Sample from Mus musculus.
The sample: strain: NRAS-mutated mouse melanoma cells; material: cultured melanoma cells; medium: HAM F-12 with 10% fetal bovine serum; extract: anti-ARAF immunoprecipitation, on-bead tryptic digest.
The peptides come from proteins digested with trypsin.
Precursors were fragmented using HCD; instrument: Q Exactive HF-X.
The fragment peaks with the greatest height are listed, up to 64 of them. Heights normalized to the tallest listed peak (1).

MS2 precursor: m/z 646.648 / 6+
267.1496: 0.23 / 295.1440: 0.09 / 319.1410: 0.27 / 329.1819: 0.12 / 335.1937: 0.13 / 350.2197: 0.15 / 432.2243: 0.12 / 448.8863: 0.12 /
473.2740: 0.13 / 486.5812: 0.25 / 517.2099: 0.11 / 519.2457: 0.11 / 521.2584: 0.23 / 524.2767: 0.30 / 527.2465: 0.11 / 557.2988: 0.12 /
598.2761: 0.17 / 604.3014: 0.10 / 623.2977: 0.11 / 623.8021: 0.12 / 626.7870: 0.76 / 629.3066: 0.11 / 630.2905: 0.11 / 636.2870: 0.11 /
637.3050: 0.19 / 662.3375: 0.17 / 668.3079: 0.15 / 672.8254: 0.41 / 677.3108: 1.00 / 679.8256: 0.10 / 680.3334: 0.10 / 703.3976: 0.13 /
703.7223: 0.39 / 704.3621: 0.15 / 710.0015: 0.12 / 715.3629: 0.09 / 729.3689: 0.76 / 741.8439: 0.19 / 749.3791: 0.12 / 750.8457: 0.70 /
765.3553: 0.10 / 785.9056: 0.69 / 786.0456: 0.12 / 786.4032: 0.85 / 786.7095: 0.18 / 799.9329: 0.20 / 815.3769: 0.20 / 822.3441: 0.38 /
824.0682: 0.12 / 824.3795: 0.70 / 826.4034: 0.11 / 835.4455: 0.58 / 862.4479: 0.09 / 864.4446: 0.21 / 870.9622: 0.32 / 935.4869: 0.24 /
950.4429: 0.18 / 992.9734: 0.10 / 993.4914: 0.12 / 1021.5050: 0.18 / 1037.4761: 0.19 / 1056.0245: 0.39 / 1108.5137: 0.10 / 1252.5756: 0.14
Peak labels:
335.1937	y3+ +STK
521.2584	y5+ +GE
636.2870	y6+ +D
822.3441	y8+ +GE
950.4429	y9+ +K
1037.4761	y10+ +S
519.2457	y10++
1108.5137	y11+ +A
598.2761	y12++ +S
1252.5756	y13+ +G
626.7870	y13++
677.3108	y14++ +T
750.8457	y15++ +F
824.3795	y16++ +F
350.2197	b3+ +IVH
637.3050	b12++
672.8254	b13++ +A
448.8863	b13+++
729.3689	b14++ +L
486.5812	b14+++
785.9056	b15++ +L
524.2767	b15+++
835.4455	b16++ +V
557.2988	b16+++
870.9622	b17++ +A
935.4869	b18++ +E
662.3375	b19+++ +D
1021.5050	b20++ +G
668.3079	y14-H2O++
741.8439	y15-H2O++
815.3769	y16-H2O++
1056.0245	b21-H2O++
267.1496	internal-FF-CO
295.1440	internal-FF
786.4032	b15++ iso1
Peptide: IVHFSVGHDGSHALLVAEDGSVFFTGSASKGEDGESTK (confidence 99%)
PTMs: none
Matched intensity: 74%
Cleavages seen: 22 of 37
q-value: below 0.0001
Species: Mus musculus